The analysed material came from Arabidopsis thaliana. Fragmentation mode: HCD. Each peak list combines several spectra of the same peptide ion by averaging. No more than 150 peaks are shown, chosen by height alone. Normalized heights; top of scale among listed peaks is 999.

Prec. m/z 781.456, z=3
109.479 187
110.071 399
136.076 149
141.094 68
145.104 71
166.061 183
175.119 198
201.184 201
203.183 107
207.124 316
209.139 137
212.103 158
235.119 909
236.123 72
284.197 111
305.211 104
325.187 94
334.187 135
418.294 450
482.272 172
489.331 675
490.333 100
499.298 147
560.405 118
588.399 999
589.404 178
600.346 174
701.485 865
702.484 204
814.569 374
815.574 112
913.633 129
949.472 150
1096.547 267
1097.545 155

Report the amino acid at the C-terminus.
Arginine, R.

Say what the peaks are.
110.071 → imm H
136.076 → imm Y
175.119 → y1
207.124 → internal-PH-CO
212.103 → internal-PN
235.119 → internal-PH
236.123 → internal-PH iso1
284.197 → internal-AVL
305.211 → tag ion
325.187 → internal-PNL
334.187 → internal-VPH
418.294 → b1
482.272 → y4-NH3
489.331 → b2
490.333 → b2 iso1
499.298 → y4
560.405 → a3
588.399 → b3
589.404 → b3 iso1
600.346 → y5
701.485 → b4
702.484 → b4 iso1
814.569 → b5
815.574 → b5 iso1
913.633 → b6
949.472 → y8
1096.547 → y9
1097.545 → y9 iso1

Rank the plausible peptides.
(itraq8)-LAVLLVPHVFGYETPNLR, almost certain

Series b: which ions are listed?
b1, b2, b3, b4, b5 and b6.

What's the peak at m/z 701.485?
m/z 701.485 represents b4, namely the first 4 residues (LAVL), charge 1+.

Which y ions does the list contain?
y1, y4, y5, y8 and y9.